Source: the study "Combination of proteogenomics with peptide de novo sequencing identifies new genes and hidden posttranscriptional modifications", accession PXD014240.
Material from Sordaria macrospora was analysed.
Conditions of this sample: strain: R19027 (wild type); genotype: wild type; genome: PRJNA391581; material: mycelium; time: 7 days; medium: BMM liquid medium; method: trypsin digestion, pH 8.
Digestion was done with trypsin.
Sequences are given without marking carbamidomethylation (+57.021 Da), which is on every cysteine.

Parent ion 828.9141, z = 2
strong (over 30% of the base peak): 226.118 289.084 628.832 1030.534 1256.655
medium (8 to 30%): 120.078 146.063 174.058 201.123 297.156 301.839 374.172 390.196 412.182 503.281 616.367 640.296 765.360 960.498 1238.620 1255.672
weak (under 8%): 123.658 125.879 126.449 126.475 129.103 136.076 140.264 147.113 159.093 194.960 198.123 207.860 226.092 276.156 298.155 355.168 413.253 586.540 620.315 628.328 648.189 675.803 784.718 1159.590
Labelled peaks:
  147.11 y(1) +K
  276.16 y(2) +E
  390.20 y(3) +N
  503.28 y(4) +L
  616.37 y(5) +L
  1030.53 y(9)
  1255.67 y(11) +PQ
  628.33 y(11)++
  174.06 b(1) +(ac)-M
  289.08 b(2) +D
  129.10 y(1)-H2O
  1238.62 y(11)-NH3
  146.06 a(1)
  374.17 a(3)
  297.16 internal PQA
  412.18 internal PQAD
  640.30 internal PQADLD
Possible sequences:
1) (ac)-MDIPQADLDLLNEK, probability 0.99
Formula: C71H117N17O26S
Theoretical neutral mass: 1655.8076 Da
Precursor error: +3.6 ppm
Matched intensity: 46%
Cleavages seen: 9 of 13
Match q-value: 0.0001
Source protein: Mitochondrial import inner membrane translocase subunit (SMACR_07092, A0A8S8ZPA7)
Protein positions: 1-14
Species: Sordaria macrospora
Precursor neutral mass: 1655.814 Da